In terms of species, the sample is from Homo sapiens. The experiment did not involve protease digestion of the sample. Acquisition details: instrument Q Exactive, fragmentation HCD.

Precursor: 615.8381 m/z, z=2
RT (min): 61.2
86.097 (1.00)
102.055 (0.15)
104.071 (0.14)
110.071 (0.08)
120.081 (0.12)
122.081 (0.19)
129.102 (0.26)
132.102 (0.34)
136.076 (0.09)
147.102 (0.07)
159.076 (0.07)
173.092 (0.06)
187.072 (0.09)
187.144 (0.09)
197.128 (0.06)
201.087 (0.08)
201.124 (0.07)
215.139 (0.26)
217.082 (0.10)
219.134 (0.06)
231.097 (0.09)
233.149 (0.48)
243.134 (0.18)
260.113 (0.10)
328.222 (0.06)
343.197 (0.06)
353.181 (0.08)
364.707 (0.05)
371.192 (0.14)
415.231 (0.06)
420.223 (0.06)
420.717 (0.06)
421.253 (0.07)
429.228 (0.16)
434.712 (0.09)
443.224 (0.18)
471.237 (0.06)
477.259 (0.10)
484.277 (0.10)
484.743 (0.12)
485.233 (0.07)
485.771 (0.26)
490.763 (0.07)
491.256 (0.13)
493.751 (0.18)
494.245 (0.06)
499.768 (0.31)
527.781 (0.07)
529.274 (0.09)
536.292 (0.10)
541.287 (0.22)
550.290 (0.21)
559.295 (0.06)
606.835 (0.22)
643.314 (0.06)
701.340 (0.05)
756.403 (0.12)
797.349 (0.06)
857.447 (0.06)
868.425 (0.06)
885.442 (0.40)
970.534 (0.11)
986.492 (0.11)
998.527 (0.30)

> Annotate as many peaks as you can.
132.102: y1 +L, 233.149: y2 +T, 529.274: b4, 643.314: b5 +N, 756.403: b6 +L, 885.442: b7 +E, 443.224: b7²⁺, 998.527: b8 +L, 499.768: b8²⁺, 550.290: b9²⁺ +T, 215.139: y2-H2O, 328.222: y3-H2O, 434.712: b7-NH3²⁺, 490.763: b8-H2O²⁺, 491.256: b8-NH3²⁺, 541.287: b9-H2O²⁺, 857.447: a7, 970.534: a8, 606.835: p-H2O²⁺, 243.134: int. LE, 86.097: imm L/I, 102.055: imm E

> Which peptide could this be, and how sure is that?
REKDNLELTL
Probability correct: 99%
Next best: none found